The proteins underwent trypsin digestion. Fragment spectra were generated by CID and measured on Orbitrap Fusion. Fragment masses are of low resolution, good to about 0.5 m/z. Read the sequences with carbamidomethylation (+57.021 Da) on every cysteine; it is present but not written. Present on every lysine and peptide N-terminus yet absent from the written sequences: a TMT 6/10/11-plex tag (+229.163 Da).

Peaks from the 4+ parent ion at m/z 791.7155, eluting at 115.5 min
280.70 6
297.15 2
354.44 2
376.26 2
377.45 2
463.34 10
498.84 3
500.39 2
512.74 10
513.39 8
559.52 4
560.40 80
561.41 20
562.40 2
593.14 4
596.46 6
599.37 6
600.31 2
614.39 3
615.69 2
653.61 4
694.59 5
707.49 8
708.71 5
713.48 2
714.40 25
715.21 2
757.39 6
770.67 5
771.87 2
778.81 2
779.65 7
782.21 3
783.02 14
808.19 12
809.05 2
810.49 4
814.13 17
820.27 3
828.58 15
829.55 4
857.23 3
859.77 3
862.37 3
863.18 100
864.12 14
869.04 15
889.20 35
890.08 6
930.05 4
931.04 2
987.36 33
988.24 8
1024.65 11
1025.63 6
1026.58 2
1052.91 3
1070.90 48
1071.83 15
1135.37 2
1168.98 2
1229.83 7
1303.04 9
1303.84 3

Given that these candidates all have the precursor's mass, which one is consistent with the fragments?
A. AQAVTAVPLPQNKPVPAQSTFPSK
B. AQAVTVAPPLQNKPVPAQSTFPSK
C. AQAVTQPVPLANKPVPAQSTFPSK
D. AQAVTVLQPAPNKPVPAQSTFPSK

C: AQAVTQPVPLANKPVPAQSTFPSK. b and y ions matched: 19 for A, 18 for B, 23 for C and 19 for D.

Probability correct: 0.99
Peak labels:
- 280.70: y_3²⁺
- 354.44: y_4²⁺
- 376.26: y_1
- 463.34: y_2
- 500.39: b_3
- 512.74: b_8²⁺ or y_7²⁺
- 560.40: y_3
- 561.41: y_3 M+1
- 596.46: y_9²⁺
- 599.37: b_4
- 600.31: b_4 M+1
- 694.59: y_11²⁺
- 707.49: y_4
- 714.40: y_16³⁺
- 810.49: b_6-H2O
- 828.58: b_6
- 829.55: b_6 M+1
- 889.20: b_13²⁺ or y_21³⁺
- 930.05: y_13²⁺
- 987.36: b_15²⁺
- 1024.65: b_8
- 1025.63: b_8 M+1
- 1070.90: y_16²⁺
- 1135.37: b_18²⁺
- 1303.04: b_21²⁺